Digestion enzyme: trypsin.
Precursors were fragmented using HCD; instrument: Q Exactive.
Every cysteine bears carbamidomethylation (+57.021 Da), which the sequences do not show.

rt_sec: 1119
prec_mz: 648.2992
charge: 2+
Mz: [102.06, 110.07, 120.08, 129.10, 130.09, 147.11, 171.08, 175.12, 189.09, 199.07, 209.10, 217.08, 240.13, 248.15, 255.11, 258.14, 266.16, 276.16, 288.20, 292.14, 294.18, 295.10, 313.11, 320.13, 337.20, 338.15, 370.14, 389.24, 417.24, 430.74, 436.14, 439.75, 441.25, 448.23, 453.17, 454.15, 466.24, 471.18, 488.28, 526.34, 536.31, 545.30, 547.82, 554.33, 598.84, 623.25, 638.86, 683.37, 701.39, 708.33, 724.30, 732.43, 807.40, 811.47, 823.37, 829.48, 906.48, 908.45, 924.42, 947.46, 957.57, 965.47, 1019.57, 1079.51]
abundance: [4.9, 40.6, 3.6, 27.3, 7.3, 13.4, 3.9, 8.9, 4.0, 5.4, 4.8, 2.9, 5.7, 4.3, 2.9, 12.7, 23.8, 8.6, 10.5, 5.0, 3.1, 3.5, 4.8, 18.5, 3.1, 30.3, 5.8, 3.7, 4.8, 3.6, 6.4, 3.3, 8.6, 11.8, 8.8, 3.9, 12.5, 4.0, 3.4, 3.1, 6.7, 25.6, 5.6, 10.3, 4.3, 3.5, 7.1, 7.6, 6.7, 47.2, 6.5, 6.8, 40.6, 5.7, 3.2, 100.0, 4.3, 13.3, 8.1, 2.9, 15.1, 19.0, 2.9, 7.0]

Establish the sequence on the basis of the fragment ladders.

A precursor at m/z 648.2992 with charge 2+ means a neutral mass of 1294.584 Da.

y ladder as read from the C-terminus, with water plus a proton (19.018) as the base:
y1 175.12: +156.10 = R
y2 288.20: +113.08 = L/I
y3 417.24: +129.04 = E
y4 488.28: +71.04 = A
y5 545.30: +57.02 = G
y6 708.33: +163.03 = M(+31.99)
y7 807.40: +99.07 = V
y8 908.45: +101.05 = T
y9 965.47: +57.02 = G
y10 1079.51: +114.04 = N
The gap from the last y ion to the whole peptide (MH+) is 216.08, which corresponds to a gap that fits D + T, or E + S (order open)

Together the steps give {216.08}NGTVM(+31.99)GAELR, with each open stretch written as its mass. I and L are not distinguished.

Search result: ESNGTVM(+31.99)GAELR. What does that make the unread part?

216.08: ES, 216.075 by calculation
Whole peptide: calculated 1294.582 Da, measured 1294.584.

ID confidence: 0.90
What each peak is: 102.06 a1; 175.12 y1; 189.09 a2; 199.07 b2-H2O; 217.08 b2; 240.13 internal-GTV-H2O; 258.14 internal-GTV; 288.20 y2; 313.11 b3-H2O; 370.14 b4-H2O; 417.24 y3; 471.18 b5-H2O; 488.28 y4; 545.30 y5; 708.33 y6; 807.40 y7; 908.45 y8; 947.46 y9-H2O; 965.47 y9; 1079.51 y10